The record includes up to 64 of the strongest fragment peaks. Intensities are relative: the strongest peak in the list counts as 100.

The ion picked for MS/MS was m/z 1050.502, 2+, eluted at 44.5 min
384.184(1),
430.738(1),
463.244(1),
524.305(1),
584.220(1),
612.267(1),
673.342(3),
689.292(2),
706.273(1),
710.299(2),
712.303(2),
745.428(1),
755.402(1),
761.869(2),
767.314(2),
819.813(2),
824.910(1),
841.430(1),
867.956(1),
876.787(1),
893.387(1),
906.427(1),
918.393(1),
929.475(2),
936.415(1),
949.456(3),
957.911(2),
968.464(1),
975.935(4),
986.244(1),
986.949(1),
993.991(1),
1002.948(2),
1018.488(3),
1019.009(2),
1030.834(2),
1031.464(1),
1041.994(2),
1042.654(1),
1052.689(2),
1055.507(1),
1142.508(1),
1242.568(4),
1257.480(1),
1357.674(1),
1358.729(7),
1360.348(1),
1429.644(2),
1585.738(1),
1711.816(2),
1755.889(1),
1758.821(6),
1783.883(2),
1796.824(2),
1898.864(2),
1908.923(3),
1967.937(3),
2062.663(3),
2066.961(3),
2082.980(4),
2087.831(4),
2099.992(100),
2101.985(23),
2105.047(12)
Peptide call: M[Oxidation]PPRTPAEASSTGQTGPQSAL 0.60; none of these 0.40
Ion assignments: 673.342 -> y7, 1242.568 -> b12, 1585.738 -> b16, 949.456 -> b19^2, 968.464 -> y20-NH3^2, 975.935 -> b20-H2O^2, 1041.994 -> prec-NH3^2, 2099.992 -> prec

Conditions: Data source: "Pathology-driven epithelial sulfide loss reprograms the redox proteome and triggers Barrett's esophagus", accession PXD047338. Sample species: Homo sapiens. The study examines protein persulfidation and total proteome changes in esophageal epithelium across healthy squamous, reflux-exposed (GERD) and metaplastic (Barrett's esophagus) tissue from patients. Experimental models altering hydrogen sulfide levels are also used. The sample: material: esophageal biopsy. Digestion was done with trypsin. The instrument in this experiment was timsTOF Pro 2.